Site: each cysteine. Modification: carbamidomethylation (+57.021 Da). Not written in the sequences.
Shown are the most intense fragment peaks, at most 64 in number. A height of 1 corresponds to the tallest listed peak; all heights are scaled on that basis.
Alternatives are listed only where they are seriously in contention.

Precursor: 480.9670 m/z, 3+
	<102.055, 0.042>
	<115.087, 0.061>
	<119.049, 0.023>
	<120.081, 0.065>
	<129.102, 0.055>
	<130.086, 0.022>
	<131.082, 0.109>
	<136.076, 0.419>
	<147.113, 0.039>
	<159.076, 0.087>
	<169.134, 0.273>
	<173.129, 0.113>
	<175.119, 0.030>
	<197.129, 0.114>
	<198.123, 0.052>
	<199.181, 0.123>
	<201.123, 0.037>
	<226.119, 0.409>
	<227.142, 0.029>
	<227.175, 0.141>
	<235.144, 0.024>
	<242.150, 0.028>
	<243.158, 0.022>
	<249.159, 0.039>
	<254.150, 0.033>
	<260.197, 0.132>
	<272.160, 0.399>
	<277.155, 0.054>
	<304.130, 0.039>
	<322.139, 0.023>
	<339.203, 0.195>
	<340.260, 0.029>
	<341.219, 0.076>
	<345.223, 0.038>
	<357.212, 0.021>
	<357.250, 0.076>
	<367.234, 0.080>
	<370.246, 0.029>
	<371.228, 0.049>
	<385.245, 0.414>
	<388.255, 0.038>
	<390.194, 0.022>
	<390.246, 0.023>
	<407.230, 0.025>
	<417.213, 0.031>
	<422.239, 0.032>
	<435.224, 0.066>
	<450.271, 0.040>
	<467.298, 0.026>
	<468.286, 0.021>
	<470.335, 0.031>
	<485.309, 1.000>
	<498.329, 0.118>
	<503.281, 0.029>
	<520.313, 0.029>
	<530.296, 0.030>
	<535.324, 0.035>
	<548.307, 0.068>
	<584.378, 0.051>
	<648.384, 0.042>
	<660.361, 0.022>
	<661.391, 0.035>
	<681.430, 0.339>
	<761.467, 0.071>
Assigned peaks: y(1) +K at 147.113, y(2) +L at 260.197, y(3) +Q at 388.255, y(4) +P at 485.309, y(4)++ at 243.158, y(5) +V at 584.378, y(6) +P at 681.430, y(6)++ at 341.219, b(2) +SA at 159.076, b(3) +I at 272.160, b(4) +I at 385.245, b(5) +I at 498.329, b(6) +Y at 661.391, y(1)-H2O at 129.102, y(1)-NH3 at 130.086, y(3)-H2O at 370.246, y(3)-NH3 at 371.228, y(4)-H2O at 467.298, y(4)-NH3 at 468.286, y(9)-NH3++ at 520.313, b(3)-H2O at 254.150, b(4)-H2O at 367.234, a(2) at 131.082, a(4) at 357.250, a(5) at 470.335, internal VP-CO at 169.134, internal VP at 197.129, internal PQ-CO at 198.123, internal II-CO at 199.181, internal PQ at 226.119, internal II at 227.175, internal QL at 242.150, internal IY-CO at 249.159, internal IY at 277.155, internal PQL at 339.203, internal III at 340.260, internal PVPQ at 422.239, internal PVPQL at 535.324, imm(Y) at 136.076
Sequence: SAIIIYVPVPQLK (prob. 0.99)
Mods: none | Chemical formula: C70H117N15O17 | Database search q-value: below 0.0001

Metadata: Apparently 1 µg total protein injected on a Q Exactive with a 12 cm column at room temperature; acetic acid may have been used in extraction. The digest was prepared with trypsin. For these spectra the fragmentation method was HCD.